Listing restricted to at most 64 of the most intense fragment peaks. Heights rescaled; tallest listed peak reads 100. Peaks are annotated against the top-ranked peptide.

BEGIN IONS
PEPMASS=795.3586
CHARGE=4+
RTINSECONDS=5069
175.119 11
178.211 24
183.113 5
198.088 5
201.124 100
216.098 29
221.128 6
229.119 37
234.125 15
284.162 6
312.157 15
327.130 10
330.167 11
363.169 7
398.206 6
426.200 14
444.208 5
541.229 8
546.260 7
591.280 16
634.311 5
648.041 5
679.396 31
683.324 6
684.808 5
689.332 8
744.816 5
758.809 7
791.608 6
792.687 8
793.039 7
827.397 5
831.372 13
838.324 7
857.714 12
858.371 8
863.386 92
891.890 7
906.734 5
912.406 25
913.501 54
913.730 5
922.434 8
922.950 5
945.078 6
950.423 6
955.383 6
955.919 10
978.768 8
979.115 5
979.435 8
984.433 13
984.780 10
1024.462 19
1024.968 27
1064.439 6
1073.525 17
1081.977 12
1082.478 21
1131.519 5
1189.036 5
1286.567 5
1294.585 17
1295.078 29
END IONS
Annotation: 175.119: y1, 198.088: internal TN-H2O, 201.124: a2, 216.098: internal TN, 229.119: b2, 312.157: b3-H2O, 327.130: internal PDN, 330.167: b3, 363.169: internal TNF, 426.200: b4-H2O, 444.208: b4, 541.229: internal PDNVD, 591.280: b5, 634.311: y10++, 679.396: y5, 683.324: y16+++, 792.687: y19+++, 827.397: y13++, 863.386: y21+++, 891.890: y14++, 912.406: y22+++, 913.501: y7, 950.423: y23+++, 955.919: y15++, 1024.462: y16++, 1024.968: y16++ iso1, 1073.525: y8, 1081.977: y17++, 1082.478: y17++ iso1, 1131.519: y18++, 1294.585: y21++, 1295.078: y21++ iso1
Possible identities:
1) DLTNFPDNVDHQEEEQGHC[Carbamidomethyl]PHPFFIR, near certain
Calculated mass: 3177.3999 Da
Mass error: +1.7 ppm
Share of listed intensity explained: 73%
Bond coverage: 16 of 25
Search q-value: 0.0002
Organism: Macaca mulatta
Measured neutral mass: 3177.405 Da
Order taken from the database: D1-L2, P6-D7, E14-Q16, G17-H18, P20-H21, P22-I25

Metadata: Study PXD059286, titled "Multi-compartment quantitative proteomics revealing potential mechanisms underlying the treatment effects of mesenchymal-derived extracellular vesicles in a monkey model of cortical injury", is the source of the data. The origin of the sample is Macaca mulatta. Recorded for this sample: material: depleted plasma; health: cortical injury of primary motor cortex; time: 14 days after injury (before second infusion). Enzymatic digestion was performed using trypsin. Data were collected with HCD fragmentation on Orbitrap Fusion Lumos.